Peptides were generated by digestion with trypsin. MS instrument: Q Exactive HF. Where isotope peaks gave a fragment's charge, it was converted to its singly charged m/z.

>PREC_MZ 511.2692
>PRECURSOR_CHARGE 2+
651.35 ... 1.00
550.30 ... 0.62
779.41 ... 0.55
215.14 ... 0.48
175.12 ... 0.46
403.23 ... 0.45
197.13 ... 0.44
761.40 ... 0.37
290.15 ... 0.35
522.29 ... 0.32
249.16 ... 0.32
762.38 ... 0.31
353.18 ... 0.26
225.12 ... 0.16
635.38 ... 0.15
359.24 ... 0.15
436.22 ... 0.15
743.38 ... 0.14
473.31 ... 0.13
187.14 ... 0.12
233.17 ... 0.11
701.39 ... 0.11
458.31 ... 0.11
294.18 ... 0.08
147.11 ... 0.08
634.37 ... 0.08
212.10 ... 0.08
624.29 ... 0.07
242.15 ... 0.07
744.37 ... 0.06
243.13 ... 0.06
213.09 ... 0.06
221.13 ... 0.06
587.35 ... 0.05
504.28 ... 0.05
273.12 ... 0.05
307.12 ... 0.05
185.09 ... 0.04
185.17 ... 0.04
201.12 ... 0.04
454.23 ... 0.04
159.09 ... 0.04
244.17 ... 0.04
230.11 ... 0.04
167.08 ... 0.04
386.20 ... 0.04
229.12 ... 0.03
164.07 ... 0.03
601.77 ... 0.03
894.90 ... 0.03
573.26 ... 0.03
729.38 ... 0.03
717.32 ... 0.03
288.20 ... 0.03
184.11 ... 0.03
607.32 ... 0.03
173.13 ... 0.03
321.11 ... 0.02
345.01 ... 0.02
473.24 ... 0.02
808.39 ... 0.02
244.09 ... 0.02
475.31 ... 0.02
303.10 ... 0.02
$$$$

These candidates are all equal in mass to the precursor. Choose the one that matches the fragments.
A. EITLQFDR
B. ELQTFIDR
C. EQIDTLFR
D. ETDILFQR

The answer is B, ELQTFIDR.

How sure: 0.99
Peak identities: 175.12 (y1), 201.12 (int(ID-CO)), 212.10 (int(QT-H2O)), 215.14 (a2), 225.12 (b2-H2O), 229.12 (int(ID)), 230.11 (int(QT)), 242.15 (int(LQ)), 243.13 (b2), 273.12 (y2-NH3), 290.15 (y2), 353.18 (b3-H2O), 386.20 (y3-NH3), 403.23 (y3), 454.23 (b4-H2O), 550.30 (y4), 651.35 (y5), 761.40 (y6-H2O), 762.38 (y6-NH3), 779.41 (y6)